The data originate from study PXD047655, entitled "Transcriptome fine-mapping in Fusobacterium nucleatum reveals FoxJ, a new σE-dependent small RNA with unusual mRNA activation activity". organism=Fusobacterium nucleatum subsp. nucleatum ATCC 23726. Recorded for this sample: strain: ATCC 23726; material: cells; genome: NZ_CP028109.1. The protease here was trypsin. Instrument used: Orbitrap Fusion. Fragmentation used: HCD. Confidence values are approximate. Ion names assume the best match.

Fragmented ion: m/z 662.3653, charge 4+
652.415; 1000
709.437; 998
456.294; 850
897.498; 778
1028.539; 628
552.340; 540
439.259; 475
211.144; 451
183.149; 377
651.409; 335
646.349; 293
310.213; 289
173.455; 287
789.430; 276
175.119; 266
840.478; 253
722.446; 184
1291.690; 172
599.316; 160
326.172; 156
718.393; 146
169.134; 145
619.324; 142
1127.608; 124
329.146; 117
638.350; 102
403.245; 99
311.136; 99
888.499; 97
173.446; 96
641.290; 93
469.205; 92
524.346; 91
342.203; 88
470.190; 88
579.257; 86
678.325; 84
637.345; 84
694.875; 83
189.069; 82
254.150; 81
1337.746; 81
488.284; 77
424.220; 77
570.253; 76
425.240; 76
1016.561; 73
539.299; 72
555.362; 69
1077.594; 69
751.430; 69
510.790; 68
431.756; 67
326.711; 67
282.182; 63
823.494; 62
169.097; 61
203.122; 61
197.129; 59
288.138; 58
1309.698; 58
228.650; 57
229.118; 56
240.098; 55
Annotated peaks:
| m/z | ion |
|---|---|
| 169.10 | internal-PA |
| 169.13 | internal-PV-CO |
| 175.12 | y1 |
| 183.15 | a2 |
| 189.07 | internal-MG |
| 197.13 | internal-PV |
| 211.14 | b2 |
| 228.65 | y4++ |
| 229.12 | internal-VE |
| 254.15 | internal-GPV |
| 282.18 | internal-PAI |
| 288.14 | internal-VMG |
| 310.21 | b3 |
| 326.17 | internal-DPL |
| 326.71 | y6++ |
| 329.15 | internal-GGVD |
| 342.20 | internal-LVE |
| 425.24 | internal-VDPL |
| 439.26 | b4 |
| 456.29 | y4 |
| 524.35 | a5 |
| 552.34 | b5 |
| 555.36 | y5 |
| 651.41 | b6 |
| 652.42 | y6 |
| 709.44 | y7 |
| 722.45 | b7 |
| 823.49 | b8 |
| 840.48 | y8 |
| 897.50 | y9 |
| 1028.54 | y10 |
| 1077.59 | b12-H2O |
| 1127.61 | y11 |
| 1291.69 | b14-H2O |
| 1309.70 | b14 |
| 1337.75 | y13 |
Candidate sequences:
1. PLVEIVATGTGGVDPLVMGMGPVPAIR [99%]
Mods: none
Formula: C118H200N30O34S2
Intensity explained: 75%
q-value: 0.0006
Source protein: Acetyl-CoA C-acetyltransferase (atoB, D5RE94)
Residues: 272-298
Taxon: Fusobacterium nucleatum
Order taken from the database: P1-L2, G9-D14, P15-L16, P24-I26